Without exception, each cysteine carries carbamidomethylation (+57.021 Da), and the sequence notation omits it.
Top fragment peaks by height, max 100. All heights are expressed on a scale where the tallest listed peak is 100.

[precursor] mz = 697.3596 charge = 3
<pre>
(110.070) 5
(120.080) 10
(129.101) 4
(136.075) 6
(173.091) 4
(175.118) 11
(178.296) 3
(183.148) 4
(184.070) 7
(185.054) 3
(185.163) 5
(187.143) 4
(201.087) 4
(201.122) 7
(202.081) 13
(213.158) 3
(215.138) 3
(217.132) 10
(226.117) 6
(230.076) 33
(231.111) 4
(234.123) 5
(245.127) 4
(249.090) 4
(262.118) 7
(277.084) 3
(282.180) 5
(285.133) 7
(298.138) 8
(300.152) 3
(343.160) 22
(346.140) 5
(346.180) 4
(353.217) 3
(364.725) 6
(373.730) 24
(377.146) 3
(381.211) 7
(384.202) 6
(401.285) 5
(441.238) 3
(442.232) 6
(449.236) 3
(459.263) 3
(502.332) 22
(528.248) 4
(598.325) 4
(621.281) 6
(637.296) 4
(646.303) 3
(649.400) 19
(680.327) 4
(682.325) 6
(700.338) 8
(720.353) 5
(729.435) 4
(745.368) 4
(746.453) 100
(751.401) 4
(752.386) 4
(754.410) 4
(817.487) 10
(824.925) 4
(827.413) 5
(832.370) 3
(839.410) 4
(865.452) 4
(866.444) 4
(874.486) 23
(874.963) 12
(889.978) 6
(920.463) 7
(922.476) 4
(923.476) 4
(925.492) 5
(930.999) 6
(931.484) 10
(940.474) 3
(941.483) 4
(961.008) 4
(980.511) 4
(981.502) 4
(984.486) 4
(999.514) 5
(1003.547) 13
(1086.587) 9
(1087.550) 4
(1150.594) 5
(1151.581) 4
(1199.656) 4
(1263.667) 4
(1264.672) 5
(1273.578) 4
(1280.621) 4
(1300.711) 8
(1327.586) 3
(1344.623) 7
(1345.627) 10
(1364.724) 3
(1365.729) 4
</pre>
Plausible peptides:
#1 NDIVFHTLM[Oxidation]EGAPFTIIR	very strong
Mods: oxidation on M9
Precursor mass error: -4.6 ppm
Share of listed intensity explained: 64%
Protein match: Archaeal Rqc2 homolog aRqcH (rqcH, A0A8T4H058)
Protein's organism: Methanococcus maripaludis
Measured neutral mass: 2089.057 Da
Residues the ladder does not order: N1-D2, E10-G11
What each peak is:
- y1, 175.118
- y3, 401.285
- y4, 502.332
- y5, 649.400
- y6, 746.453
- y6++, 373.730
- y7, 817.487
- y9, 1003.547
- y10, 1150.594
- y11, 1263.667
- y12, 1364.724
- y13++, 751.401
- y14++, 824.925
- y16++, 930.999
- b2, 230.076
- b3, 343.160
- b4, 442.232
- b7, 827.413
- b8, 940.474
- b11, 1273.578
- b11++, 637.296
- b12, 1344.623
- y6-NH3, 729.435
- y6-H2O++, 364.725
- y10-CH4SO, 1086.587
- y12-CH4SO, 1300.711
- y15-H2O++, 865.452
- b8-H2O, 922.476
- b12-CH4SO, 1280.621
- b12-NH3, 1327.586
- a2, 202.081
- internal IV-CO, 185.163
- internal TL-CO, 187.143
- internal IV, 213.158
- internal TL, 215.138
- internal PF-CO, 217.132
- internal GAP, 226.117
- internal PF, 245.127
- internal M[Oxidation]E-CO, 249.090
- internal M[Oxidation]E, 277.084
- internal FH, 285.133
- internal VFH, 384.202
- H immonium, 110.070
- F immonium, 120.080
- b8-H2O isotope, 923.476
- b8 isotope, 941.483
- y11 isotope, 1264.672
- b12 isotope, 1345.627
- y12 isotope, 1365.729

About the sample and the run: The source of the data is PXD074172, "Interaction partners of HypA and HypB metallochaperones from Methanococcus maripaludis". The origin of the sample is Methanococcus maripaludis. Conditions of this sample: material: Strep-Tactin affinity-purified protein complexes. Protease for the digest: trypsin. Analysis was carried out on Orbitrap Fusion Lumos.